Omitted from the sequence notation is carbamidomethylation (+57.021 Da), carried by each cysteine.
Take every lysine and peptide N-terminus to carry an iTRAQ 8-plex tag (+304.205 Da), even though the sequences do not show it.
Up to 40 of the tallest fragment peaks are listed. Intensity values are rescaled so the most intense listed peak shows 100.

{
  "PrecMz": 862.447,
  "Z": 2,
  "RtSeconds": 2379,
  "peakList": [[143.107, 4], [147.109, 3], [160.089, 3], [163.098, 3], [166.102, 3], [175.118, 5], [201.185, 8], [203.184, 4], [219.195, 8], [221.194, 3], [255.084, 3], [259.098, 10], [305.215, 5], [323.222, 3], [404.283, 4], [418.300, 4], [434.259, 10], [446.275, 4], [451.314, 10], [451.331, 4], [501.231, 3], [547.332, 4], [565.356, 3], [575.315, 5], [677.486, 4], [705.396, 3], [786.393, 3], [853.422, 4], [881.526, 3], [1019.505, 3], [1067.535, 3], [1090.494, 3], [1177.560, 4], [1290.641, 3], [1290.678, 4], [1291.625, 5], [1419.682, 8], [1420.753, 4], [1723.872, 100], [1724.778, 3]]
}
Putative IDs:
* ELSAWEEELSAR, 0.99
Calculated monoisotopic mass: 1722.8731 Da
Explained intensity: 18%
Bonds covered: 6 of 11
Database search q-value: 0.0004
Protein match: Nuclear matrix constituent protein 1-like protein (Ahy_Scaffold8g108475, A0A444WP11)
Organism: Arachis hypogaea
Residues whose order the peaks leave open: S3-A4, W5-E7, L9-A11
Labelled peaks: 175.12 -> y1, 446.28 -> y4, 575.32 -> y5, 1177.56 -> y10, 1290.64 -> y11, 434.26 -> b1, 547.33 -> b2, 705.40 -> b4, 501.23 -> y8-H2O++, 853.42 -> precursor-H2O++, 305.22 -> intact tag

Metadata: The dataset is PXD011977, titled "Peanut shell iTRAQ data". Origin (species): Arachis hypogaea. Conditions of this sample: run type: fraction series; material: shell; extract: high-pH reversed-phase peptide fraction; itraq channels: mixed treatment conditions. The proteins underwent trypsin digestion. These spectra were measured on TripleTOF 5600.